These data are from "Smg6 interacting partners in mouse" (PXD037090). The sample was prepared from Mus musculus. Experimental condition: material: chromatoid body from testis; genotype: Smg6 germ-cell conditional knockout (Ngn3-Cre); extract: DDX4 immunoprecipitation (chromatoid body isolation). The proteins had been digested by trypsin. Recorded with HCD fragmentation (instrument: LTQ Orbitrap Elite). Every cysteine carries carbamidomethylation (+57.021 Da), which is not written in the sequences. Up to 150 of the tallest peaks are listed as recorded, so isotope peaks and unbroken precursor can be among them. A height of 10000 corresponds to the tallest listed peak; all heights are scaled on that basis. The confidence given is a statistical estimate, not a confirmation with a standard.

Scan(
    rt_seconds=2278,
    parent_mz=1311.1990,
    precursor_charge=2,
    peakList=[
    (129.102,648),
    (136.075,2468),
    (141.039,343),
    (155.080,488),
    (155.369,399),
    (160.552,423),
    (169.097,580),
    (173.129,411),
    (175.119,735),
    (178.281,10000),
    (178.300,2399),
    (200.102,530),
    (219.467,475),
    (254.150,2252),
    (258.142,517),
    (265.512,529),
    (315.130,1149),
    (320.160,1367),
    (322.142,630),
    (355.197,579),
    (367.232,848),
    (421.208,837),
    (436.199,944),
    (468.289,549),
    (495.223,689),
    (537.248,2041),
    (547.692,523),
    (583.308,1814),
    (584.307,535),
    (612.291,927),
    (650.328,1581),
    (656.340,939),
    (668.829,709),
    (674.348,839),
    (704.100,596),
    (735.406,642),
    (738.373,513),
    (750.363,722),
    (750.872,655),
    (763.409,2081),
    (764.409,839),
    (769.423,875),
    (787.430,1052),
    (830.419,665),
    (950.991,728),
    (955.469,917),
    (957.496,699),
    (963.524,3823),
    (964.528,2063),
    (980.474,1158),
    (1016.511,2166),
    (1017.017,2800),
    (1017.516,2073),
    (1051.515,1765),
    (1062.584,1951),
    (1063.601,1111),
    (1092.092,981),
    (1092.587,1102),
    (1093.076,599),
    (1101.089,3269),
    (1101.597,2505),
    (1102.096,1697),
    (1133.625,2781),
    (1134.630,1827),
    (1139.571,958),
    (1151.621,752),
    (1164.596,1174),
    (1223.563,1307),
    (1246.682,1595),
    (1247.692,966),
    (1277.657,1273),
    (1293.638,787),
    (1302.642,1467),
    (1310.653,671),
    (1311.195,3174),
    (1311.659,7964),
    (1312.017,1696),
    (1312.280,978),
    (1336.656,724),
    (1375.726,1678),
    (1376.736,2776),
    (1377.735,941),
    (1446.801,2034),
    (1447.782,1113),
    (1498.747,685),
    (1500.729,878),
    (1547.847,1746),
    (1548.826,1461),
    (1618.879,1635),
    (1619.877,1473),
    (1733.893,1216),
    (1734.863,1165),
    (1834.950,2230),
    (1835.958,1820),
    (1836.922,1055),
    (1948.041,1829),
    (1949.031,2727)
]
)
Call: VGYTPGVLTDATAELAVSLLLTTCR [high]
Modified residues: only the fixed ones; Calculated monoisotopic mass: 2620.3782 Da; Precursor mass error: +2.0 ppm; Bonds covered: 16 of 24; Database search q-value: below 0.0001; Protein: Glyoxylate reductase/hydroxypyruvate reductase (Grhpr, Q91Z53); Organism: Mus musculus
Peak assignments: 175.12 is y1 | 436.20 is y3 | 537.25 is y4 | 650.33 is y5 | 763.41 is y6 | 963.52 is y8 | 1062.58 is y9 | 1133.63 is y10 | 1446.80 is y13 | 1547.85 is y14 | 1618.88 is y15 | 1733.89 is y16 | 1834.95 is y17 | 1948.04 is y18 | 1101.09 is y21++ | 1151.62 is y22++ | 320.16 is b3 | 421.21 is b4 | 674.35 is b7 | 787.43 is b8 | 1092.09 is y21-H2O++ | 656.34 is b7-H2O | 769.42 is b8-H2O | 129.10 is a2 | 1311.20 is precursor++ | 254.15 is internal PGV | 258.14 is internal AVS | 355.20 is internal TPGV | 367.23 is internal PGVL | 583.31 is internal PGVLTD | 136.08 is imm(Y) | 584.31 is internal PGVLTD isotope | 764.41 is y6 isotope | 964.53 is y8 isotope | 1092.59 is y21-H2O++ isotope | 1101.60 is y21++ isotope | 1102.10 is y21++ 2nd isotope | 1134.63 is y10 isotope | 1619.88 is y15 isotope | 1835.96 is y17 isotope | 1949.03 is y18 isotope